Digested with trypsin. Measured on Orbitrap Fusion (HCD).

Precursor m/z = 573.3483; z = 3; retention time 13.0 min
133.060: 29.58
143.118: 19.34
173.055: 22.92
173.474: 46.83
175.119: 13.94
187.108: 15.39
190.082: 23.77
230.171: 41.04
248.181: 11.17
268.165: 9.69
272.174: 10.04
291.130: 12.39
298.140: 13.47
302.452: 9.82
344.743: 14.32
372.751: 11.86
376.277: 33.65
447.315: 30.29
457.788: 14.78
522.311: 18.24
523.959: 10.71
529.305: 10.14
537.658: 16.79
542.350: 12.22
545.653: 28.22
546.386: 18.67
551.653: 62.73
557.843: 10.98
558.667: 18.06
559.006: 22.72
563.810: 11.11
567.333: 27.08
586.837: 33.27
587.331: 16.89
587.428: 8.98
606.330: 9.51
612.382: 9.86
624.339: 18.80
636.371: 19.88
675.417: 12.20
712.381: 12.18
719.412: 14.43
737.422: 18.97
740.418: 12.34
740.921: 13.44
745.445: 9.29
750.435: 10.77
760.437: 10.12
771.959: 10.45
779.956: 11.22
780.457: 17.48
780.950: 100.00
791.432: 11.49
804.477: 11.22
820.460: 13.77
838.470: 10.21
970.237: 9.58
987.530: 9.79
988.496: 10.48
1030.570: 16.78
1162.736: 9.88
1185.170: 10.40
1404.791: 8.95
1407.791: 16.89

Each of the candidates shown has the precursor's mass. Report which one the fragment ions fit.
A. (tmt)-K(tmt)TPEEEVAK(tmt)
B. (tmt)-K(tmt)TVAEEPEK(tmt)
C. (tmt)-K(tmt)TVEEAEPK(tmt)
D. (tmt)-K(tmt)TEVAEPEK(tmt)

Chosen: A ((tmt)-K(tmt)TPEEEVAK(tmt)). Matched b and y ion counts: 12 for A, 4 for B, 4 for C and 4 for D.

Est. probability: 99%
Labelled peaks: 230.171 = whole tag | 376.277 = y1 | 586.837 = b6^2 | 447.315 = y2 | 636.371 = b7^2 | 546.386 = y3 | 522.311 = b5^2 | 1030.570 = y7 | 457.788 = b4^2 | 344.743 = b2^2 | 675.417 = y4 | 804.477 = y5 | 587.428 = b1